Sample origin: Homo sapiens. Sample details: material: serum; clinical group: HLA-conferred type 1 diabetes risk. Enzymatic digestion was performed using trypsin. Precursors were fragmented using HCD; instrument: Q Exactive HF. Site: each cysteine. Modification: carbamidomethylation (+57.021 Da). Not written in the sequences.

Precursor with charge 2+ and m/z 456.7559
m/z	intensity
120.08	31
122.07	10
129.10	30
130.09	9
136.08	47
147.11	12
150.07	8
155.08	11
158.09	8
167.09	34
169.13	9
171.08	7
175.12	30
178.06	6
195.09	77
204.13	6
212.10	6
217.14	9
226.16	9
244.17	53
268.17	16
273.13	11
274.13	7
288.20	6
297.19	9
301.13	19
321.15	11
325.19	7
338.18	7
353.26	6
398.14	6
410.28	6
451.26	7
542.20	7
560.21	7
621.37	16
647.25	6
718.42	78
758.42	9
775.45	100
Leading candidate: HGPGLIYR
Confidence: 0.99
Also possible: none close
Theoretical neutral mass: 911.4977 Da
Precursor error: -0.5 ppm
Intensity explained: 63%
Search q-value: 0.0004
Protein: Alpha-2-HS-glycoprotein (AHSG, P02765)
Position in protein: 21-28
Protein's organism: Homo sapiens
Measured neutral mass: 911.497 Da
Peptide ends: one end was not made by the enzyme
Marked peaks: 136.08 [imm. Y] | 155.08 [int. GP] | 158.09 [y1-NH3] | 167.09 [a2] | 175.12 [y1] | 195.09 [b2] | 212.10 [int. GPG] | 268.17 [int. PGL] | 274.13 [b3-H2O] | 321.15 [y2-NH3] | 325.19 [int. GPGL] | 338.18 [y2] | 451.26 [y3] | 621.37 [y5] | 718.42 [y6] | 758.42 [y7-NH3] | 775.45 [y7]